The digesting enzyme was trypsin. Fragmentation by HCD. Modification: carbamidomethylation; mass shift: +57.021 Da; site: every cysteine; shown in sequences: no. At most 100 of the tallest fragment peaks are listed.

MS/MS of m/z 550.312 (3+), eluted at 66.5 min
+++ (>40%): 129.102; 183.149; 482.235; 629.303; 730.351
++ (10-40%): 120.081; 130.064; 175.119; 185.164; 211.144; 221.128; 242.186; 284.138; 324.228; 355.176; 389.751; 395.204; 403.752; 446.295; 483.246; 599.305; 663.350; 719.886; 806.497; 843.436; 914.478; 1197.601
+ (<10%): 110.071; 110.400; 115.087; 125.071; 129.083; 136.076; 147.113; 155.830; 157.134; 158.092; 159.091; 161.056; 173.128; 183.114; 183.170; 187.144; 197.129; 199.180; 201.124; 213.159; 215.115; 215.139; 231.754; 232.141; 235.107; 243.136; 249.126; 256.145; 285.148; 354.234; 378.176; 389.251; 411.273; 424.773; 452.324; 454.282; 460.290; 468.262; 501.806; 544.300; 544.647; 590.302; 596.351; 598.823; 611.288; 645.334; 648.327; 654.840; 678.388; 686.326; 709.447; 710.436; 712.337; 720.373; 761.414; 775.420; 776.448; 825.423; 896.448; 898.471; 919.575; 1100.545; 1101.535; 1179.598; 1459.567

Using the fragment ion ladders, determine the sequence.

The precursor m/z of 550.312 at charge 3+ translates to a neutral mass of 1647.914 Da.

Beginning at water plus a proton (19.018), read the y ions from the C-terminus:
y1 175.119: +156.101 = R
y2 232.141: +57.022 = G
y3 395.204: +163.063 = Y
y4 482.235: +87.031 = S
y5 629.303: +147.068 = F
y6 730.351: +101.048 = T
y7 843.436: +113.085 = L/I
y8 914.478: +71.042 = A
y9 1100.545: +186.067 = W
y10 1197.601: +97.056 = P
Delta (MH+ - last y): 451.32 = a stretch that the mass alone does not identify

Reading from the N-terminal end, the b series starts at a proton (1.007):
b2 211.144: +210.137 = maybe L/I + P; order not shown
b3 324.228: +113.084 = L/I
b4 452.324: +128.096 = K
b ion 806.497: +354.173 = a stretch that the mass alone does not identify
b ion 919.575: +113.078 = L/I

Together the steps give <210.137>LKPWALTFSYGR, with each open stretch written as its mass. L is written for L/I.

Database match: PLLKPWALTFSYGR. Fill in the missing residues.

PL weighs 210.137, for the gap of 210.137.
The peptide's calculated mass is 1647.914 Da.

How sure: 99%
Annotated peaks: 120.081: imm F, 136.076: imm Y, 158.092: y1-NH3, 159.091: imm W, 175.119: y1, 183.149: a2, 187.144: int. LT-CO, 197.129: int. LT-H2O, 211.144: b2, 215.115: y2-NH3, 215.139: int. LT, 232.141: y2, 235.107: int. FS, 242.186: int. LK, 256.145: int. PW-CO, 284.138: int. PW, 324.228: b3, 355.176: int. PWA, 378.176: y3-NH3, 395.204: y3, 403.752: b7++, 452.324: b4, 460.290: b8++, 468.262: int. PWAL, 482.235: y4, 501.806: b9-H2O++, 544.300: precursor-H2O+++, 590.302: y10-H2O++, 599.305: y10++, 611.288: y5-H2O, 629.303: y5, 654.840: y11-NH3++, 663.350: y11++, 712.337: y6-H2O, 719.886: y12++, 730.351: y6, 776.448: y13++, 806.497: b7, 825.423: y7-H2O, 843.436: y7, 896.448: y8-H2O, 914.478: y8, 919.575: b8, 1100.545: y9, 1179.598: y10-H2O, 1197.601: y10